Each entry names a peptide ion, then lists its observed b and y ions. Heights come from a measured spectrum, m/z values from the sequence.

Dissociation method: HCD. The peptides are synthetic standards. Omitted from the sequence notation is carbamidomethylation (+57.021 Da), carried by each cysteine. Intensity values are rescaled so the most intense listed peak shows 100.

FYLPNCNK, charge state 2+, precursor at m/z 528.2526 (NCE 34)
147.113: 2% y1
261.156: 3% y2
311.139: 51% b2
316.645: 12% y5^2
373.187: 2% y6^2
421.186: 21% y3
535.229: 17% y4
632.282: 100% y5
745.366: 30% y6
908.429: 5% y7

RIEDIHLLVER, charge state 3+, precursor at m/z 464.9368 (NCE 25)
175.119: 7% y1
304.162: 2% y2
382.706: 68% b6^2
383.732: 34% y6^2
399.235: 2% b3
403.230: 17% y3
439.248: 25% b7^2
440.274: 91% y7^2
495.790: 7% b8^2
514.262: 100% b4
516.314: 52% y4
545.324: 2% b9^2
609.846: 3% b10^2
618.851: 2% y10^2
627.346: 40% b5
629.398: 63% y5
764.405: 8% b6
766.457: 3% y6

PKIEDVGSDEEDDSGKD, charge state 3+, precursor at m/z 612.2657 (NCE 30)
134.045: 23% y1
226.155: 8% b2
262.140: 15% y2
292.158: 1% b5^2
318.627: 2% y6^2
319.161: 25% y3
339.239: 19% b3
341.692: 3% b6^2
370.203: 4% b7^2
383.148: 3% y7^2
406.193: 50% y4
413.719: 4% b8^2
468.282: 11% b4
471.232: 15% b9^2
505.183: 4% y9^2
521.220: 43% y5
535.754: 8% b10^2
548.699: 3% y10^2
583.309: 67% b5
600.275: 9% b11^2
636.247: 100% y6
657.788: 2% b12^2
682.377: 65% b6
739.398: 54% b7
765.290: 74% y7
826.430: 37% b8
894.332: 28% y8
941.457: 52% b9
1009.359: 21% y9
1070.500: 24% b10
1096.391: 7% y10
1153.413: 8% y11